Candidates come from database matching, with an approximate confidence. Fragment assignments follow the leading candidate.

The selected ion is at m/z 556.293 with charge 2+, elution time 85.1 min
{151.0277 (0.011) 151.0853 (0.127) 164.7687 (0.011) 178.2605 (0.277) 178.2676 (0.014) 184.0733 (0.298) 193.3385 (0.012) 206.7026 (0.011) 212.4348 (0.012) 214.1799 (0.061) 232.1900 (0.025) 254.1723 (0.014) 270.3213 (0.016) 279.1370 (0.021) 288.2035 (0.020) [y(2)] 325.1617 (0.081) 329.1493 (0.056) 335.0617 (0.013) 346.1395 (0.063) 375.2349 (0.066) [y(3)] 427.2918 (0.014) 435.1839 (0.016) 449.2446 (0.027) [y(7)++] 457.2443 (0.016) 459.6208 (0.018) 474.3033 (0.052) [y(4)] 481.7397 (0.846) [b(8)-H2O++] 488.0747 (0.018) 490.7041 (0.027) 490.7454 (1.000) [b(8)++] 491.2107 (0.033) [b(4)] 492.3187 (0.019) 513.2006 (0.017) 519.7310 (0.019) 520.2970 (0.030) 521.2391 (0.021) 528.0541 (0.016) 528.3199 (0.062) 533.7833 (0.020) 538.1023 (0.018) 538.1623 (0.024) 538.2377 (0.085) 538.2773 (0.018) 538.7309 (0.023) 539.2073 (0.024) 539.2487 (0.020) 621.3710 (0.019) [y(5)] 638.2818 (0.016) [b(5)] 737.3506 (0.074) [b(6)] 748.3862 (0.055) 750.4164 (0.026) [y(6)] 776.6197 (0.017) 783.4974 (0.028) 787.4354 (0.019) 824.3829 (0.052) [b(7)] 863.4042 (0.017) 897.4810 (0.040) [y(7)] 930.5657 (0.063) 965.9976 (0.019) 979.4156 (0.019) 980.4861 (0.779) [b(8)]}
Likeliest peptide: DVFEFVSRI - 99%
Modified residues: none | Chemical formula: C52H78N12O15 | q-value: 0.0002 | From protein: Receptor-type tyrosine-protein phosphatase epsilon (PTPRE, P23469) | Neutral mass: 1110.571 Da

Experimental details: The sample was obtained from Homo sapiens. Conditions of this sample: material: brain tumor tissue; clinical group: medulloblastoma; extract: HLA class I immunoprecipitation (W6/32). No protease digestion was performed before the peptides were measured. The spectra come from Orbitrap Fusion Lumos, and fragmentation was by CID.